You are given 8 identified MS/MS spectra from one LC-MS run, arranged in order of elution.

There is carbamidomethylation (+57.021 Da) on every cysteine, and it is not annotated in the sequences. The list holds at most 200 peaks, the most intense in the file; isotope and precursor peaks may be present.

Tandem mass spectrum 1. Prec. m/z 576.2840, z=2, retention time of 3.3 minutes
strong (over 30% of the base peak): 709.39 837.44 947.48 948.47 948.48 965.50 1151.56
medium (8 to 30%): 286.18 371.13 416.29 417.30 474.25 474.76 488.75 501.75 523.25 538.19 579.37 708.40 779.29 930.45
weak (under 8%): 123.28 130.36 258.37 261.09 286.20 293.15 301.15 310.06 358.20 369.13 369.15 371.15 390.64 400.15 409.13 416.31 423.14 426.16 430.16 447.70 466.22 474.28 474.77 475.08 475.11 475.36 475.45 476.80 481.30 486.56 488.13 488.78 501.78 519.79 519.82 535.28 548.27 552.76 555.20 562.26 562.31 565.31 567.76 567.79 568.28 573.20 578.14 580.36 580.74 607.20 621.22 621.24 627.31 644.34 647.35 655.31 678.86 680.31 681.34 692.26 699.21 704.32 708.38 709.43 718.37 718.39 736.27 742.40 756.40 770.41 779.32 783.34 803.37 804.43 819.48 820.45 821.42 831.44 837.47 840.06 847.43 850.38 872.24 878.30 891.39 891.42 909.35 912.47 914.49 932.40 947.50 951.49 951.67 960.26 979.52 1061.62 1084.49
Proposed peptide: DAQEEYIKR
Confidence in the match: confident, 99%
PTMs: none
Intensity explained: 35%
Protein: Fructose-bisphosphate aldolase (Aldoart2, A6ZI47)
Protein positions: 323-331
Residues whose order the peaks leave open: D1-A2, I7-R9
Marked peaks: 416.29 is y_3, 579.37 is y_4, 708.40 is y_5, 837.44 is y_6, 965.50 is y_7, 573.20 is b_5, 736.27 is b_6, 947.50 is y_7-18, 474.25 is y_7-18^2, 426.16 is b_4-18, 555.20 is b_5-18, 567.76 is parent-17^2, 1151.56 is parent

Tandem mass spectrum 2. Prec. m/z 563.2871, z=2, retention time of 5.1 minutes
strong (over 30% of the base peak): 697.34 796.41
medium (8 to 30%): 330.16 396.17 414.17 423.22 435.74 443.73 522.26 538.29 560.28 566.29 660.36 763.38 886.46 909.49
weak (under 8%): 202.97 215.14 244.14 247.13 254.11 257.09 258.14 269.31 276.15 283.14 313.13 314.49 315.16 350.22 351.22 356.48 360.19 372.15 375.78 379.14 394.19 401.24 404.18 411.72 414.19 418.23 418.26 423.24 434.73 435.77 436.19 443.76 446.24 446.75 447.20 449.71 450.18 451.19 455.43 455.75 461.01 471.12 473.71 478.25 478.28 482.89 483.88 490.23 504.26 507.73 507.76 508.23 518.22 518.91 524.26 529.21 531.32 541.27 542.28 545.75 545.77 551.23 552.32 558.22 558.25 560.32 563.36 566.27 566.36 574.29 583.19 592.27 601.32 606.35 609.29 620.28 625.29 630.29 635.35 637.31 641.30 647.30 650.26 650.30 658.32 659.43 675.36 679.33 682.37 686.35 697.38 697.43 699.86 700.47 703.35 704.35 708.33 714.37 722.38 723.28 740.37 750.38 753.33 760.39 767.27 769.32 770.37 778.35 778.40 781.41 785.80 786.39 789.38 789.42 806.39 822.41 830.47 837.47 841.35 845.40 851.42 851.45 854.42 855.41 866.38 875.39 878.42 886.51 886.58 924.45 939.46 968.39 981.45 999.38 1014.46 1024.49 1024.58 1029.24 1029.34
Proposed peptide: TDLVHHFEK
Confidence in the match: confident, 99%
PTMs: none
Intensity explained: 34%
Protein: Beta/gamma crystallin domain-containing protein 3 (Crybg3, Q80W49)
Protein positions: 82-90
Residues whose order the peaks leave open: T1-D2
Marked peaks: 276.15 is y_2, 423.22 is y_3, 560.28 is y_4, 697.34 is y_5, 796.41 is y_6, 909.49 is y_7, 330.16 is b_3, 566.29 is b_5, 703.35 is b_6, 490.23 is b_8^2, 258.14 is y_2-18, 542.28 is y_4-18, 679.33 is y_5-18, 778.40 is y_6-18, 446.24 is y_7-18^2, 551.23 is internal-HHFE, 704.35 is b_6+i

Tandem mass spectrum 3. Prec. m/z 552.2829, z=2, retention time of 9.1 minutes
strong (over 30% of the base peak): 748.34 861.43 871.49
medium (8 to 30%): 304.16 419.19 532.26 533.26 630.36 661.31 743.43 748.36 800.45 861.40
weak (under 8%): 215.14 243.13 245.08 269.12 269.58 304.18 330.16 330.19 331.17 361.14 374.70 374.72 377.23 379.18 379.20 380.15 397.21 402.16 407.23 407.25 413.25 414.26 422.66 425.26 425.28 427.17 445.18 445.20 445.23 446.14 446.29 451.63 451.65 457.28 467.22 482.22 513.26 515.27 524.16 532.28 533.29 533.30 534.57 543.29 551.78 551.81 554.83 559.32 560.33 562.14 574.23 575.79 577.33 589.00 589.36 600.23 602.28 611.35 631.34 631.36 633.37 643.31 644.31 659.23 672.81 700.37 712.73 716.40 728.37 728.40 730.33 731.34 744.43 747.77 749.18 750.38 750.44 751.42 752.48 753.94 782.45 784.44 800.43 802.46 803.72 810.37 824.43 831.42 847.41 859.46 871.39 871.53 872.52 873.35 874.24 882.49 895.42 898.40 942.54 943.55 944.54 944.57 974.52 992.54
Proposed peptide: ELISELDER
Confidence in the match: confident, 99%
PTMs: none
Intensity explained: 37%
Protein: Serine protease inhibitor A3K (Serpina3k, P07759)
Protein positions: 193-201
Residues whose order the peaks leave open: E5-L6, E8-R9
Marked peaks: 304.16 is y_2, 419.19 is y_3, 661.31 is y_5, 748.34 is y_6, 861.43 is y_7, 974.52 is y_8, 243.13 is b_2, 402.16 is y_3-17, 730.33 is y_6-18, 215.14 is a_2, 330.16 is internal-ISE, 731.34 is y_6-18+i

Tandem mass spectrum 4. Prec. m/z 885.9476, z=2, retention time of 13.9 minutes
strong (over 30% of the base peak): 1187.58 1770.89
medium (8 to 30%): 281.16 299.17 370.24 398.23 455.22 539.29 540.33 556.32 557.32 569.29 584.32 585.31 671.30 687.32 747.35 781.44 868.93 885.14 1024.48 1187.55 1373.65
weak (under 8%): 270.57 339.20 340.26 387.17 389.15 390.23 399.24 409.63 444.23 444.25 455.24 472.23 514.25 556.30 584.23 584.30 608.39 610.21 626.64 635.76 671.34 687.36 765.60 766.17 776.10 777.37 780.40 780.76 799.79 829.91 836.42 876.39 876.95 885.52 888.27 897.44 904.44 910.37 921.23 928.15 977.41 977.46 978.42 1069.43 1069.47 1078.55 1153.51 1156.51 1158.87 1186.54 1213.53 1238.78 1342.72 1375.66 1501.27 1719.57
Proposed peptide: LQGVWPLTEQEDDLK
Confidence in the match: probable, 90%
PTMs: none
Intensity explained: 50%
Protein: Protein PTHB1 (Bbs9, Q811G0)
Protein positions: 397-411
Residues whose order the peaks leave open: L1-G3, P6-L7, Q10-K15
Marked peaks: 747.35 is y_6, 876.39 is y_7, 977.46 is y_8, 1187.58 is y_10, 1373.65 is y_11, 687.32 is y_11^2, 299.17 is b_3, 398.23 is b_4, 584.32 is b_5, 281.16 is b_3-18, 370.24 is a_4, 556.32 is a_5, 876.95 is parent-18^2, 1770.89 is parent, 569.29 is internal-PLTEQ, 557.32 is a_5+i

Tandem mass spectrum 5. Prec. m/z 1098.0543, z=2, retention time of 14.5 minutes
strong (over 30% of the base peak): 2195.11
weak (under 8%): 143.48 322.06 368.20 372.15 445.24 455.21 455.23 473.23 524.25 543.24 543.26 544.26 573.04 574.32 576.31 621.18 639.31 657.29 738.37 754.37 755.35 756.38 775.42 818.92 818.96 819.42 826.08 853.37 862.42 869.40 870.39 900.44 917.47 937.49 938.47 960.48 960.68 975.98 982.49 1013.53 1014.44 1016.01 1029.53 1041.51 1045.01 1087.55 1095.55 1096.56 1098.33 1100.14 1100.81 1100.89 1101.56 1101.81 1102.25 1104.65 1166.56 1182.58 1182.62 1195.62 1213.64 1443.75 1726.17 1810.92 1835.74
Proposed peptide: IGNTSSPVGTVSLIDFSSNTAK
Confidence in the match: probable, 90%
PTMs: none
Intensity explained: 74%
Protein: Calcium-binding and spermatid-specific protein 1 (Cabs1, Q8C633)
Protein positions: 118-139
Residues whose order the peaks leave open: G2-S5, S6-V8, G9-V11, F16-K22
Marked peaks: 754.37 is y_7, 869.40 is y_8, 982.49 is y_9, 1095.55 is y_10, 1182.62 is y_11, 1041.51 is y_21^2, 473.23 is b_5, 756.38 is b_8, 1013.53 is b_11, 1213.64 is b_13, 368.20 is b_4-18, 455.23 is b_5-18, 543.24 is b_6-17, 639.31 is b_7-18, 738.37 is b_8-18, 1195.62 is b_13-18, 445.24 is a_5, 2195.11 is parent, 1096.56 is y_10+i

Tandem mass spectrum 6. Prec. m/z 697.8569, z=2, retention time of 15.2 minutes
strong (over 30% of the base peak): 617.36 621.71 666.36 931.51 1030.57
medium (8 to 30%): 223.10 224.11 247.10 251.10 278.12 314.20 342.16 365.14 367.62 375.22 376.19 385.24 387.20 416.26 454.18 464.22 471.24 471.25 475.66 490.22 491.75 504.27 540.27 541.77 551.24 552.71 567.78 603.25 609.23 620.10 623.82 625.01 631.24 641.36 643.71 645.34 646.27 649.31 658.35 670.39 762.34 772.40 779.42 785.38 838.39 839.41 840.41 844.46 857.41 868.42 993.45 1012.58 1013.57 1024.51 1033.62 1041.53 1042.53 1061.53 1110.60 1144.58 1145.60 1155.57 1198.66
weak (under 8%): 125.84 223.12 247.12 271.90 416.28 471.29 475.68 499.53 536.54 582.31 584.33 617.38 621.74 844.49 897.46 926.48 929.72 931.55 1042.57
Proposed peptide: SYNVSNLIEDLK
Confidence in the match: confident, 99%
PTMs: none
Intensity explained: 23%
Protein: Dynein axonemal heavy chain 8 (Dnah8, Q91XQ0)
Protein positions: 3090-3101
Residues whose order the peaks leave open: S1-N3, N6-L7, D10-K12
Marked peaks: 375.22 is y_3, 504.27 is y_4, 617.36 is y_5, 844.49 is y_7, 931.51 is y_8, 1030.57 is y_9, 365.14 is b_3, 464.22 is b_4, 551.24 is b_5, 1012.58 is y_9-18, 645.34 is y_11-18^2, 223.10 is a_2, 1013.57 is y_9-18+i

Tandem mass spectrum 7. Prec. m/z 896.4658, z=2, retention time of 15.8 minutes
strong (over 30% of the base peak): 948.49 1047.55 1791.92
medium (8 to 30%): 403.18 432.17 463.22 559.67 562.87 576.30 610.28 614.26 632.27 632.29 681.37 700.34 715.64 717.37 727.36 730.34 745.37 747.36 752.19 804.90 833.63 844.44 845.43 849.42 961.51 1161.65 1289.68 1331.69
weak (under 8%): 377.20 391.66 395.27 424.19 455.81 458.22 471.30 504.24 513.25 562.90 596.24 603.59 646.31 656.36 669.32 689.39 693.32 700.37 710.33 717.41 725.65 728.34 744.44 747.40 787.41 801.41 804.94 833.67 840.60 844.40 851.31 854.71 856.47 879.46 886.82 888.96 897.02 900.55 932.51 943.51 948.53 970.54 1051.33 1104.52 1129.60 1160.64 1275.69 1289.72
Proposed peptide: VTSDTQIVVCLLSSNR
Confidence in the match: probable, 90%
PTMs: only the fixed ones
Intensity explained: 53%
Protein: Piwi-like protein 1 (Piwil1, Q9JMB7)
Protein positions: 550-565
Residues whose order the peaks leave open: V1-D4, T5-Q6, S13-R16
Marked peaks: 463.22 is y_4, 576.30 is y_5, 689.39 is y_6, 849.42 is y_7, 948.49 is y_8, 1047.55 is y_9, 1160.64 is y_10, 403.18 is b_4, 632.29 is b_6, 745.37 is b_7, 844.44 is b_8, 943.51 is b_9, 787.41 is y_14-18^2, 614.26 is b_6-18, 727.36 is b_7-18, 728.34 is b_7-17, 717.37 is a_7, 1791.92 is parent, 432.17 is internal-SDTQ, 458.22 is internal-DTQI

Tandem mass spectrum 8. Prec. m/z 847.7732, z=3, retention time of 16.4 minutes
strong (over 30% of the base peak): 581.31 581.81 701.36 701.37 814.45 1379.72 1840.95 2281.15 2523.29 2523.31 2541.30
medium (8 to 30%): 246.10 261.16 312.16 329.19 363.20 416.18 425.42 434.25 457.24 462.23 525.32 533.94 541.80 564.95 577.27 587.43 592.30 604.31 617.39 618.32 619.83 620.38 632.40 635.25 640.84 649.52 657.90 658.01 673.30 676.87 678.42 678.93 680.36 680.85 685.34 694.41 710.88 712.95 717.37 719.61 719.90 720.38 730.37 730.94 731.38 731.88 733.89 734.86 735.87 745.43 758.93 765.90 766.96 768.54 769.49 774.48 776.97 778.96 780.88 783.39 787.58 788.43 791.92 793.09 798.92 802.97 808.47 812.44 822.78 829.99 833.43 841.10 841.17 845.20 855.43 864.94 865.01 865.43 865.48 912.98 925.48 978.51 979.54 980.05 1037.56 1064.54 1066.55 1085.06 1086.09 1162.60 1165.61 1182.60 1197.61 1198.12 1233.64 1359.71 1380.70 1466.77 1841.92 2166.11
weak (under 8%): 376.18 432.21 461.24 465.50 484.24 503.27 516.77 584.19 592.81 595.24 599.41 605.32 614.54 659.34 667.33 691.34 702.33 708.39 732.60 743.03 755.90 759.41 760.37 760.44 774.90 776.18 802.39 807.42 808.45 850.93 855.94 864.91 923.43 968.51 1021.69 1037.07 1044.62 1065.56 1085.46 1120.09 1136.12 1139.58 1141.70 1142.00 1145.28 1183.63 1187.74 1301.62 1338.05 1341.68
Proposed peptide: FLDPTGSHLITPTPSYLPFGAGPR
Confidence in the match: probable, 90%
PTMs: none
Intensity explained: 30%
Protein: Steroid 17-alpha-hydroxylase/17,20 lyase (Cyp17a1, P27786)
Protein positions: 416-439
Residues whose order the peaks leave open: P4-T11, P12-T13, S15-Y16, G20-A21, G22-R24
Marked peaks: 329.19 is y_3, 457.24 is y_5, 604.31 is y_6, 701.37 is y_7, 814.45 is y_8, 1064.54 is y_10, 581.31 is y_11^2, 1359.71 is y_13, 680.36 is y_13^2, 2166.11 is y_21, 2281.15 is y_22, 1197.61 is y_23^2, 261.16 is b_2, 376.18 is b_3, 1182.60 is b_11, 1380.70 is b_13, 1840.95 is b_17, 312.16 is y_3-17, 1341.68 is y_13-18, 730.37 is b_14-18^2, 855.43 is b_16-18^2, 2541.30 is parent, 659.34 is internal-PTPSYL, 581.81 is y_11^2+i, 855.94 is b_16-18^2+i, 1198.12 is y_23^2+i

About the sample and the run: The biological material was derived from Mus musculus. The study asks which proteins interact with or lie close to the radial spoke 3 protein CFAP91 in mouse testis and sperm. Testis lysates from wild-type mice and from Cfap91 knockout mice rescued with a CFAP91-BioID2-3xFLAG transgene were immunoprecipitated with anti-FLAG. Sperm from the same genotypes were biotin-labelled and streptavidin pull-downs were analysed by LC-MS/MS. Conditions of this sample: method: nanoLC-MS/MS, timsTOF Pro. Protein cleavage by trypsin.